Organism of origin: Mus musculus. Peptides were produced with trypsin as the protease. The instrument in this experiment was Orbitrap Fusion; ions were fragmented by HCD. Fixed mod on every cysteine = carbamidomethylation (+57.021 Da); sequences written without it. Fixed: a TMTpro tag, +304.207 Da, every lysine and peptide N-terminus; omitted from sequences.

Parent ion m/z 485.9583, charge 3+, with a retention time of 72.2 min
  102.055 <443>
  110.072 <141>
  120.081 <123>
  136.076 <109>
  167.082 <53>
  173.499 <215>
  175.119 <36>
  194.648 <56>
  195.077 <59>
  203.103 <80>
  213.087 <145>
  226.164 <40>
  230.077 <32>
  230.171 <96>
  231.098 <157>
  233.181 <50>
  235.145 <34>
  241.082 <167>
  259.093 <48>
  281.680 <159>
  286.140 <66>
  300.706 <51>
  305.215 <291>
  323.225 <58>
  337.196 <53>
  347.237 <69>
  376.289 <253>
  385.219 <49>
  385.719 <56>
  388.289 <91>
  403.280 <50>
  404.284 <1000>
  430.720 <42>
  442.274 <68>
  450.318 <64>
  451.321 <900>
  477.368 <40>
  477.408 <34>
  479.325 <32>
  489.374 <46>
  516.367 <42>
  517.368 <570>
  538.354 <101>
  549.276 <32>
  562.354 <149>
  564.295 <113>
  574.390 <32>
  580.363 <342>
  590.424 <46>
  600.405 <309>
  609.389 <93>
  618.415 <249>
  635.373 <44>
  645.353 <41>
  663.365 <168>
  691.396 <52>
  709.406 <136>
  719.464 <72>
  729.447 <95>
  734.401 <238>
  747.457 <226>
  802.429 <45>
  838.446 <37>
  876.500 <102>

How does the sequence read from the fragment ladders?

Charge 3+ and m/z 485.9583 put the neutral mass of the precursor at 1454.853 Da.

Here is the y series, read from the C-terminus and starting from water plus a proton (19.018):
y1 451.321: +432.303 = K(+304.21)
y2 580.363: +129.042 = E
y3 709.406: +129.043 = E
y4 838.446: +129.040 = E
The last y ion falls 617.41 short of MH+, which corresponds to residues not identified by this step

Series: b; read from: N-terminus; start: a proton (1.007):
b1 404.284: +403.277 = V with the terminal +304.21
b2 517.368: +113.084 = L/I
b3 618.415: +101.047 = T
b4 747.457: +129.042 = E
b5 876.500: +129.043 = E
MH+ less water exceeds the last b ion by 561.35, corresponding to a gap that fits E + K(+304.21) (order open)

Assigned peptide VITEEEK, theoretical mass 1454.848 Da. The masses do not tell L from I, so that choice is not read from the ladders.

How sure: 98%
Explained peaks:
102.06: immonium E
203.10: int(TE-CO)
213.09: int(TE-H2O)
226.16: y1^2+
231.10: int(TE)
241.08: int(EE-H2O)
259.09: int(EE)
281.68: y2-H2O^2+
305.22: cleaved tag
376.29: a1
404.28: b1
451.32: y1
489.37: a2
517.37: b2
562.35: y2-H2O
580.36: y2
590.42: a3
600.41: b3-H2O
618.42: b3
691.40: y3-H2O
709.41: y3
719.46: a4
729.45: b4-H2O
747.46: b4
838.45: y4
876.50: b5